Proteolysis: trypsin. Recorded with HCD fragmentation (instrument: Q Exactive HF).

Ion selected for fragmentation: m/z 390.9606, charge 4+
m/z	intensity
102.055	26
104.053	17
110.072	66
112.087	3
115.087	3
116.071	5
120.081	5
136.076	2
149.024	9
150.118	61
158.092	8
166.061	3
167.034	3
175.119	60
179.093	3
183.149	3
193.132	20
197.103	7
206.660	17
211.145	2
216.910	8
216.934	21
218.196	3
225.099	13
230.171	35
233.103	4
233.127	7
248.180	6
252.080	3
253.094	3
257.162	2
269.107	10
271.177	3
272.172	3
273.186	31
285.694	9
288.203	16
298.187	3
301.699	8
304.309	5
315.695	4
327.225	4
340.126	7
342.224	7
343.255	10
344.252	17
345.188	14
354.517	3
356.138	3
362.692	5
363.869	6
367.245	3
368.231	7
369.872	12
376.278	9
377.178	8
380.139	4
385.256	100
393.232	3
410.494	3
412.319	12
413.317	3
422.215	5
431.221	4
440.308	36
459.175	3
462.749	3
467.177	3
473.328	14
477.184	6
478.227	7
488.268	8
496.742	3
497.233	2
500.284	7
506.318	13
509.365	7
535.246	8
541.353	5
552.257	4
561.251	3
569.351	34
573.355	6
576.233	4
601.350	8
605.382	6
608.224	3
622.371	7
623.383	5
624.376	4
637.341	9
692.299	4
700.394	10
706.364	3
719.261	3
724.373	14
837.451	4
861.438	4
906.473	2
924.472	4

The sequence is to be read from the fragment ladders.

The precursor at m/z 390.9606, charge 4+, has a neutral mass of 1559.813 Da.

y ladder as read from the C-terminus, with water plus a proton (19.018) as the base:
y1 175.119: +156.101 = R
y2 288.203: +113.084 = L/I
y3 385.256: +97.053 = P
y4 500.284: +115.028 = D
y5 637.341: +137.057 = H
y6 724.373: +87.032 = S
y7 861.438: +137.065 = H
Last y -> MH+ (whole peptide): 699.38 = a gap, not read here

b-ion series, N-terminus onward, starting at 1.007 (a proton):
b1 327.225: +326.218 = P with the terminal +229.16
b2 440.308: +113.083 = L/I
b3 569.351: +129.043 = E
b4 700.394: +131.043 = M
b5 837.451: +137.057 = H

Match: (+229.16)-PIEMHSHDPLR, calculated mass 1559.808 Da. The masses do not tell L from I, so that choice is not read from the ladders.

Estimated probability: 0.99
Ions assigned:
ion	m/z
y3	385.256
H immonium	110.072
y1	175.119
b2	440.308
intact tag	230.171
b3	569.351
E immonium	102.055
y3++	193.132
M immonium	104.053
y2	288.203
y6	724.373
int HS	225.099
int MH	269.107
b4	700.394
y5	637.341
y1-NH3	158.092
y4	500.284
int SHD	340.126
y3-NH3	368.231
int HS-CO	197.103
int HSHD	477.184
y6++	362.692
y7-H2O++	422.215
a3	541.353
y7++	431.221
b5	837.451
y9-H2O++	552.257
b1	327.225
y7	861.438
int PL-CO	183.149
R-NH3 immonium	112.087
y3-H2O	367.245
y8++	496.742
int MHS	356.138
b7+++	354.517
y6-H2O	706.364
b6++	462.749
y2-NH3	271.177
int HD	253.094
int PL	211.145
b6-H2O	906.473